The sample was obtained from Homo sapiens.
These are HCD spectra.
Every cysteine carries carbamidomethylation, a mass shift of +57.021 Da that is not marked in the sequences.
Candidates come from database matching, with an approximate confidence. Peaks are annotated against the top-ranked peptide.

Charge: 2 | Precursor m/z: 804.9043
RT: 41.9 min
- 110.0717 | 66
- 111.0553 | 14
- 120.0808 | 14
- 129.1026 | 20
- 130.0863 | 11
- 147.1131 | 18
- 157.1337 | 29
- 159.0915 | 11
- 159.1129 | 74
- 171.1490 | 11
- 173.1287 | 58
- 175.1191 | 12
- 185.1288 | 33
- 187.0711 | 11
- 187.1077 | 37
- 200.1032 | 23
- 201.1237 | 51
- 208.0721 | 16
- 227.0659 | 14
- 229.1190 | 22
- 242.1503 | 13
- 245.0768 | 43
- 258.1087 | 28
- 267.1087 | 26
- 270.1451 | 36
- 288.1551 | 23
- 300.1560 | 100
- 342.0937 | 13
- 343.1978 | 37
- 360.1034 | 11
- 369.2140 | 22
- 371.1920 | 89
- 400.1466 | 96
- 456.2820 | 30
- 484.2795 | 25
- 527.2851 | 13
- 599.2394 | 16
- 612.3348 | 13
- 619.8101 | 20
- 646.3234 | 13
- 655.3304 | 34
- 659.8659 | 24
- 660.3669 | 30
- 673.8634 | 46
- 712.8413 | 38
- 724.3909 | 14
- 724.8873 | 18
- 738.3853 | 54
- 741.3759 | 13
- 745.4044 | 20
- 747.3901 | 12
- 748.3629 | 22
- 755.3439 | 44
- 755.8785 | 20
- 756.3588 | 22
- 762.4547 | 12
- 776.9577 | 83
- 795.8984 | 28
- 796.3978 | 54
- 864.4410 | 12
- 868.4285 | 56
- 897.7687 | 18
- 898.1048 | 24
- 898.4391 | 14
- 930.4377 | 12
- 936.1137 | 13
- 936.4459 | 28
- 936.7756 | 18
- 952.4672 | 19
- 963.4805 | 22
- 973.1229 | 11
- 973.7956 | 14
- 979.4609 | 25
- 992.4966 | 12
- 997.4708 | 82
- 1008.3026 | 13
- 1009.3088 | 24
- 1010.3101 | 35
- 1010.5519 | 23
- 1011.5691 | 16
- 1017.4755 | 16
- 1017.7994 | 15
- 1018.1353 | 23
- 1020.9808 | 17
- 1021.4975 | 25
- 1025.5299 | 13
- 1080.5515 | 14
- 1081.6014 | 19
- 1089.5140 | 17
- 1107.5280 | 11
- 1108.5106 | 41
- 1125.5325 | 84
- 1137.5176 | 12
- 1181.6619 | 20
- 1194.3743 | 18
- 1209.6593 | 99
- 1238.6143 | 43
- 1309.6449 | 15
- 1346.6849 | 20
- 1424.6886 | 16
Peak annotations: y3+ (400.1466), y5+ (599.2394), y6+ (755.3439), y7+ (868.4285), y8+ (997.4708), y9+ (1125.5325), y10+ (1238.6143), y10++ (619.8101), y11+ (1309.6449), y11++ (655.3304), y12+ (1424.6886), y12++ (712.8413), y13++ (748.3629), b2+ (185.1288), b3+ (300.1560), b4+ (371.1920), b5+ (484.2795), b6+ (612.3348), b7+ (741.3759), b10+ (1081.6014), b11+ (1209.6593), b12++ (673.8634), b13++ (738.3853), y2-H2O+ (245.0768), y8-H2O+ (979.4609), y9-H2O+ (1107.5280), y9-NH3+ (1108.5106), y11-H2O++ (646.3234), a2+ (157.1337), a4+ (343.1978), a5+ (456.2820), a11+ (1181.6619), parent-H2O++ (795.8984), parent-NH3++ (796.3978), int. AD (187.0711), int. AQ (200.1032), int. LQ (242.1503), int. QE (258.1087), int. HE (267.1087), immonium H (110.0717)
Sequence: LADALQELRAQHED
Estimated confidence: confident, 99%
Other contenders: none in contention
Mods: none
Calculated mass: 1607.7903 Da
Precursor error: +2.3 ppm
Share of listed intensity explained: 55%
Protein match: Prelamin-A/C (LMNA, P02545)
Residues: 241-254
Neutral mass: 1607.794 Da